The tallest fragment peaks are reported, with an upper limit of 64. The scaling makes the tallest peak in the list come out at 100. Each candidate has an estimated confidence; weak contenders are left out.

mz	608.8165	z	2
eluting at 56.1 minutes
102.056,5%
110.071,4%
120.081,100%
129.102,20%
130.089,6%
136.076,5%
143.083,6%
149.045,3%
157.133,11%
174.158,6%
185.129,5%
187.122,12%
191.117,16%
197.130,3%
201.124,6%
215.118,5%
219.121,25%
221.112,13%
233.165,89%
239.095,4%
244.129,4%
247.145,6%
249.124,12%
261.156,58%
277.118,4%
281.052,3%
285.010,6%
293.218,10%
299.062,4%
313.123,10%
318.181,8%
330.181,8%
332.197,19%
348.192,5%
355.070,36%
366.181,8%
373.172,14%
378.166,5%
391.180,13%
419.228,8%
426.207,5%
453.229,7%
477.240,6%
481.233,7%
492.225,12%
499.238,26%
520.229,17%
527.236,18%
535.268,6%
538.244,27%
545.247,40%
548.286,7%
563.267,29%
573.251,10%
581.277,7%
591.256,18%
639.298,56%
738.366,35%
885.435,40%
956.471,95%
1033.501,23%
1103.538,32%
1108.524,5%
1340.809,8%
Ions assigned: 391.180 [y3 +EDK], 538.244 [y4 +F], 639.298 [y5 +T], 738.366 [y6 +V], 885.435 [y7 +F], 956.471 [y8 +A], 1103.538 [y9 +F], 261.156 [b2 +IF], 332.197 [b3 +A], 129.102 [y1-H2O], 244.129 [y2-H2O], 373.172 [y3-H2O], 233.165 [a2], 201.124 [int VT], 247.145 [int FV], 249.124 [int TF], 277.118 [int FE], 318.181 [int AFV], 330.181 [int FVT-H2O], 348.192 [int FVT], 366.181 [int FAF], 378.166 [int TFE], 419.228 [int AFVT], 102.056 [Imm-E], 120.081 [Imm-F]
Possible peptides:
* IFAFVTFEDK [99%]
Theoretical neutral mass: 1215.6176 Da | Precursor mass error: +0.7 ppm | Intensity explained: 60% | Backbone bonds with an ion: 7 of 9 | Order not shown by the fragments: E8-K10

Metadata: The protein sample was treated with trypsin for digestion.